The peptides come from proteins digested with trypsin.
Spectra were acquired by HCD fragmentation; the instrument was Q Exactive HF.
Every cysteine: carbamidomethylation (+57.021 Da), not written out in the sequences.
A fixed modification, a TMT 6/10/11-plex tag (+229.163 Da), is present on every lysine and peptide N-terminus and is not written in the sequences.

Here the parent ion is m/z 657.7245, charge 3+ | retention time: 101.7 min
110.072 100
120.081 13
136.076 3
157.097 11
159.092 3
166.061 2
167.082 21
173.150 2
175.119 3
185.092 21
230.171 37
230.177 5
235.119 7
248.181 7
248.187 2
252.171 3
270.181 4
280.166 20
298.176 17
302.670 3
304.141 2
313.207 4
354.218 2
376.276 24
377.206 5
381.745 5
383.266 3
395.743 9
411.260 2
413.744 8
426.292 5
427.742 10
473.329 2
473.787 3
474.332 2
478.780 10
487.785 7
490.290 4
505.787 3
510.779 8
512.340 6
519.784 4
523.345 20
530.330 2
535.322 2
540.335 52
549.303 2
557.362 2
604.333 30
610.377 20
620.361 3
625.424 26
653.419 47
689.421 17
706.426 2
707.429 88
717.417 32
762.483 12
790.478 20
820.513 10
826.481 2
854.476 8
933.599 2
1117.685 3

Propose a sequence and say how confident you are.
M[Oxidation]LNIHPSLLPSFK (confidence 0.99)

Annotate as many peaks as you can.
110.07 = H immonium; 120.08 = F immonium; 157.10 = internal PS-CO; 167.08 = internal PS-H2O; 185.09 = internal PS; 230.17 = intact tag; 235.12 = internal HP; 280.17 = internal PSL-H2O; 298.18 = internal PSL; 354.22 = y4++; 376.28 = y1; 377.21 = b1; 411.26 = internal PSLL; 426.29 = b2-CH4SO; 427.74 = b5++; 490.29 = b2; 510.78 = b7-H2O++; 519.78 = b7++; 523.35 = y2; 540.34 = b3-CH4SO; 604.33 = b3; 610.38 = y3; 653.42 = b4-CH4SO; 689.42 = y4-H2O; 707.43 = y4; 717.42 = b4; 790.48 = b5-CH4SO; 820.51 = y5; 826.48 = a5; 854.48 = b5; 933.60 = y6; 1117.69 = y8

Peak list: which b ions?
b1, b2, b3, b4, b5 and b7.